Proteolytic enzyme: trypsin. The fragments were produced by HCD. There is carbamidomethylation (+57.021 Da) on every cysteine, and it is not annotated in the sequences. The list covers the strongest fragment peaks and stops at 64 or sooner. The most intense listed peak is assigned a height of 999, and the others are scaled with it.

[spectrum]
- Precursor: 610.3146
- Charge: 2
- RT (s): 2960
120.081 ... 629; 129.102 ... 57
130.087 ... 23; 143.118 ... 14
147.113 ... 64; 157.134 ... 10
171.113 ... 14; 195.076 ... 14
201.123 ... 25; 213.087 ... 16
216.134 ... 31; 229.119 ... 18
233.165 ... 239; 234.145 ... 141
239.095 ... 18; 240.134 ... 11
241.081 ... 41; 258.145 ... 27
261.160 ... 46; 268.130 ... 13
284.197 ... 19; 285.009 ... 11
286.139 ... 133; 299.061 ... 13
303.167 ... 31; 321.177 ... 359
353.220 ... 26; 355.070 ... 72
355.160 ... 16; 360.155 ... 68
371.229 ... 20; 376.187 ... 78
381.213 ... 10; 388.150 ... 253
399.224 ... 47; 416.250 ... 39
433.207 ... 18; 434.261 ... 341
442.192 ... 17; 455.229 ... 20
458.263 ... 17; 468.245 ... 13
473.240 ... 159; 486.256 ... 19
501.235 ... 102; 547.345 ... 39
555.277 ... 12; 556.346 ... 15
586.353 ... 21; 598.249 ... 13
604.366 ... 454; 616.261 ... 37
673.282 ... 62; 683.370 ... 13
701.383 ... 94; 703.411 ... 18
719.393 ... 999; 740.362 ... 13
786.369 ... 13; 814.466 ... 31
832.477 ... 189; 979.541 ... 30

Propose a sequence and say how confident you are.
[Gln->pyro-Glu]-QEFIDGILSSK, almost certain, 99%

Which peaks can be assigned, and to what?
147.11 -> y1, 234.15 -> y2, 321.18 -> y3, 434.26 -> y4, 547.35 -> y5, 604.37 -> y6, 719.39 -> y7, 832.48 -> y8, 979.54 -> y9, 241.08 -> b2, 388.15 -> b3, 501.24 -> b4, 616.26 -> b5, 673.28 -> b6, 786.37 -> b7, 129.10 -> y1-H2O, 130.09 -> y1-NH3, 216.13 -> y2-H2O, 303.17 -> y3-H2O, 416.25 -> y4-H2O, 586.35 -> y6-H2O, 701.38 -> y7-H2O, 814.47 -> y8-H2O, 598.25 -> b5-H2O, 213.09 -> a2, 360.16 -> a3, 473.24 -> a4, 143.12 -> internal-GI-CO, 171.11 -> internal-GI, 201.12 -> internal-LS, 229.12 -> internal-ID, 233.17 -> internal-FI-CO, 261.16 -> internal-FI, 284.20 -> internal-GIL, 286.14 -> internal-IDG, 371.23 -> internal-GILS, 376.19 -> internal-FID, 399.22 -> internal-IDGI, 433.21 -> internal-FIDG, 120.08 -> F immonium

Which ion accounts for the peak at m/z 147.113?
The peak at m/z 147.113 is assigned to y1, which represents the last residue (K), charge 1+.